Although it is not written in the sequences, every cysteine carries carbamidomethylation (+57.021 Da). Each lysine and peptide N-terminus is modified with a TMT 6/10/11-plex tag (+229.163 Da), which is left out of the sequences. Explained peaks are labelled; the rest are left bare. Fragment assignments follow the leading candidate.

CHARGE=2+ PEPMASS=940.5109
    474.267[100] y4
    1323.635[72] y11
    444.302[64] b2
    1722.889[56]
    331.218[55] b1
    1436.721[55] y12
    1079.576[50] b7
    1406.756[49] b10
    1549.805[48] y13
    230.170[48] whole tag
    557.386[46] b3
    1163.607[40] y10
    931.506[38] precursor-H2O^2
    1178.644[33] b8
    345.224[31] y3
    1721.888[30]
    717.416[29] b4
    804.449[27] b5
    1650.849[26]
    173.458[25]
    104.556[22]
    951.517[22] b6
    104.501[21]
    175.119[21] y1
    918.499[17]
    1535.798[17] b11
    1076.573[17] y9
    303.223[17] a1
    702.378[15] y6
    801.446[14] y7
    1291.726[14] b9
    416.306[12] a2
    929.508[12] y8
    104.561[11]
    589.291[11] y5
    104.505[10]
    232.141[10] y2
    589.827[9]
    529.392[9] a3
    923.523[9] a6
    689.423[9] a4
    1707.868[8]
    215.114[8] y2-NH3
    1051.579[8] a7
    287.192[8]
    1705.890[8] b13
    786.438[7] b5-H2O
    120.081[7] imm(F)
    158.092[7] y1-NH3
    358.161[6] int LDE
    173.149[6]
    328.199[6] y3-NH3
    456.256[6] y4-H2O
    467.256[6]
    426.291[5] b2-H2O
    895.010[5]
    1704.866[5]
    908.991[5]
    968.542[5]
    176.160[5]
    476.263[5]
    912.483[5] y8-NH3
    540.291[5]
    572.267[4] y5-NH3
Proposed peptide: TLLCSFQVLDELGR
Estimated confidence: confident, 99%
PTMs: only the fixed ones; Calculated monoisotopic mass: 1879.0076 Da; Error: -0.2 ppm; Intensity explained: 79%; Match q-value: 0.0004; Species: Homo sapiens; Precursor neutral mass: 1879.007 Da; Order not shown by the fragments: none

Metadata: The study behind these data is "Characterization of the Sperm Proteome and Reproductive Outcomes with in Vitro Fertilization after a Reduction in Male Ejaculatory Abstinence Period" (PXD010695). The biological material was derived from Homo sapiens. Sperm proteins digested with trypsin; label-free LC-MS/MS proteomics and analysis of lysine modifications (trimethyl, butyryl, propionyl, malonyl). Recorded for this sample: material: sperm from semen; clinical group: normal. The sample was digested using trypsin. Spectra were acquired by HCD fragmentation; the instrument was Orbitrap Fusion.